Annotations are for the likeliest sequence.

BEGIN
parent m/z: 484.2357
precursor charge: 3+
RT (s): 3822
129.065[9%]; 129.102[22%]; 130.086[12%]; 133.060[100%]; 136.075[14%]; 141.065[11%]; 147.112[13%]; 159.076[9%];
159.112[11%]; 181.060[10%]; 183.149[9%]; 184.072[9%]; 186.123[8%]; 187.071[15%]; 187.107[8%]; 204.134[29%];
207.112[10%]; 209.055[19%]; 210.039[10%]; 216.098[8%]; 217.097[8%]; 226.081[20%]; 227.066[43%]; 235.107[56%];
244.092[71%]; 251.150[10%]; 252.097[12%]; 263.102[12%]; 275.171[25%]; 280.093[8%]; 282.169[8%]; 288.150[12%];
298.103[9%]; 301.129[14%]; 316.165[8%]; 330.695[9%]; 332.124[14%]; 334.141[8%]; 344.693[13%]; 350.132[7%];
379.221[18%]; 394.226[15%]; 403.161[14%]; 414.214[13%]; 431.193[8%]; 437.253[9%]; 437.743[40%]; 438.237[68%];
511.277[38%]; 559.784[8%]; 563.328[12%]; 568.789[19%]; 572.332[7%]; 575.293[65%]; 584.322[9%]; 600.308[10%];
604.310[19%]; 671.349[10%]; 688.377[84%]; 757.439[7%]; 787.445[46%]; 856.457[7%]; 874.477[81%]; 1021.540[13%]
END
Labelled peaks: 147.112 -> y(1), 204.134 -> y(2), 275.171 -> y(3), 438.237 -> y(4), 575.293 -> y(5), 288.150 -> y(5)(2+), 688.377 -> y(6), 344.693 -> y(6)(2+), 787.445 -> y(7), 394.226 -> y(7)(2+), 874.477 -> y(8), 437.743 -> y(8)(2+), 1021.540 -> y(9), 511.277 -> y(9)(2+), 568.789 -> y(10)(2+), 604.310 -> y(11)(2+), 244.092 -> b(2), 129.102 -> y(1)-H2O, 130.086 -> y(1)-NH3, 186.123 -> y(2)-H2O, 187.107 -> y(2)-NH3, 671.349 -> y(6)-NH3, 559.784 -> y(10)-H2O(2+), 226.081 -> b(2)-H2O, 227.066 -> b(2)-NH3, 298.103 -> b(3)-NH3, 216.098 -> a(2), 129.065 -> int AG, 159.076 -> int AD-CO, 187.071 -> int AD, 207.112 -> int FS-CO, 217.097 -> int FS-H2O, 235.107 -> int FS, 251.150 -> int LH, 263.102 -> int DF, 301.129 -> int HY, 332.124 -> int DFS-H2O, 334.141 -> int ADF, 350.132 -> int DFS, 414.214 -> int LHY, 437.253 -> int SVLH, 136.075 -> immonium Y
Ranked matches:
- DQADFSVLHYAGK - 99%
Calculated monoisotopic mass: 1449.6888 Da | Error: -2.5 ppm | Intensity explained: 76% | Source protein: Myosin-14 (MYH14, Q7Z406) | Protein positions: 590-602 | Species: Homo sapiens | Precursor neutral mass: 1449.685 Da

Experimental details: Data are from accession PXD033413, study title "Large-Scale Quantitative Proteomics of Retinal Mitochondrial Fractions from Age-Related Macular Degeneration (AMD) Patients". Organism: Homo sapiens. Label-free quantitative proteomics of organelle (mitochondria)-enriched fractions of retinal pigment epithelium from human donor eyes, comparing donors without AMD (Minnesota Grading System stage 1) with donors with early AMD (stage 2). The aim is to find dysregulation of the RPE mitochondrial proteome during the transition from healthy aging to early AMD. Experimental condition: material: retinal pigment epithelium, organelle-enriched fraction; clinical group: early AMD (Minnesota Grading System stage 2). Peptides were produced with trypsin as the protease. Analysis was carried out on Orbitrap Fusion Lumos.